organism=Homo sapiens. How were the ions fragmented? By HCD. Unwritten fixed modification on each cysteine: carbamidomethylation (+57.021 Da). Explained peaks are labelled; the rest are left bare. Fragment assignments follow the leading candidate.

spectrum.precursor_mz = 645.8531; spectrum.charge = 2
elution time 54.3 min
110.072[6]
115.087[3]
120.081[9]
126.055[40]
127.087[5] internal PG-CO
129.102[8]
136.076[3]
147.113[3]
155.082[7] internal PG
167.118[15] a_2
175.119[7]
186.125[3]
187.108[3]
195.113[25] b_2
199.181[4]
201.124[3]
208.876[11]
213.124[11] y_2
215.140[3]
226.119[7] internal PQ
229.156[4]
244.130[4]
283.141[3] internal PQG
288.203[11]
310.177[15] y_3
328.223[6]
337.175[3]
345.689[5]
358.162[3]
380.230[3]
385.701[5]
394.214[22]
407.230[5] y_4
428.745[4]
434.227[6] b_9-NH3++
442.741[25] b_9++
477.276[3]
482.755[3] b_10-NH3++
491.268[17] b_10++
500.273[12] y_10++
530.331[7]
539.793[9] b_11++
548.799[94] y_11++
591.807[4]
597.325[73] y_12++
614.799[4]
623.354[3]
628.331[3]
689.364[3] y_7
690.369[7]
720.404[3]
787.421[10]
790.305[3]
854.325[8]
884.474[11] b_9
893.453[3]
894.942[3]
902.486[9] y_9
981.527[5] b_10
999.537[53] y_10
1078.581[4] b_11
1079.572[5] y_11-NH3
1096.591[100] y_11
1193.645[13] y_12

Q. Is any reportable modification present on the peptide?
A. Nope.

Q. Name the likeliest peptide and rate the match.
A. PPPPGRPQGPPPP [0.99]

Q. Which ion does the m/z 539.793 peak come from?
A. The ion at m/z 539.793 is b_11++, corresponding to the first 11 residues (PPPPGRPQGPP), charge 2+.

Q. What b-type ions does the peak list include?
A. b2, b9, b10 and b11.